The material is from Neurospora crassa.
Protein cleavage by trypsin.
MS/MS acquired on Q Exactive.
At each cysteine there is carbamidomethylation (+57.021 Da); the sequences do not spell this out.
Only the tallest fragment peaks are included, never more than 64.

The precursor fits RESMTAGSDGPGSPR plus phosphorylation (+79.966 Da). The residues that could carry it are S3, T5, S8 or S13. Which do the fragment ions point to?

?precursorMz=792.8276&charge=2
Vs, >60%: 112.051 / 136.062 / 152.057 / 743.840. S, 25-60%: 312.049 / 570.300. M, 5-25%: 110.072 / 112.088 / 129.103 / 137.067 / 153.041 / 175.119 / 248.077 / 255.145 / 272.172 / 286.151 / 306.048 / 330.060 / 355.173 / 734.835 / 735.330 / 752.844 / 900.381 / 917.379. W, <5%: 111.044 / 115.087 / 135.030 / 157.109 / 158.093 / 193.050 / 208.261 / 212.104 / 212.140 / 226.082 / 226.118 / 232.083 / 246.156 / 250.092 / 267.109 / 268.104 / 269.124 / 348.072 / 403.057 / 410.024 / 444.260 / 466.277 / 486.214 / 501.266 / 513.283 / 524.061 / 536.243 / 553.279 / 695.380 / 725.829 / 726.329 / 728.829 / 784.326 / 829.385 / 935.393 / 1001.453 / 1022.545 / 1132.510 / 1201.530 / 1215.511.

With the modification at S3, the peptide reads RES(ph)MTAGSDGPGSPR. It is S3, and not T5, that fits y11 at 1001.453 and y12 at 1132.510. y9 at 829.385, y11 at 1001.453 and y12 at 1132.510 will fit S3 but will not fit S8. On the basis of y6 at 570.300, y9 at 829.385 and y12 at 1132.510, the site that fits is S3, not S13.

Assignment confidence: 99%
Ions assigned:
743.84,prec-H3PO4²⁺
570.30,y6
917.38,b9-H3PO4
272.17,y2
175.12,y1
255.15,y2-NH3
355.17,b3-H3PO4
286.15,b2
112.09,immonium R-NH3
157.11,y1-H2O
486.21,b4-H3PO4
1201.53,y13-H3PO4
553.28,y6-NH3
1132.51,y12
829.39,y9
1001.45,y11
269.12,b2-NH3
513.28,y5
158.09,y1-NH3
784.33,prec-NH3²⁺
1215.51,b13-H3PO4
212.10,GPG internal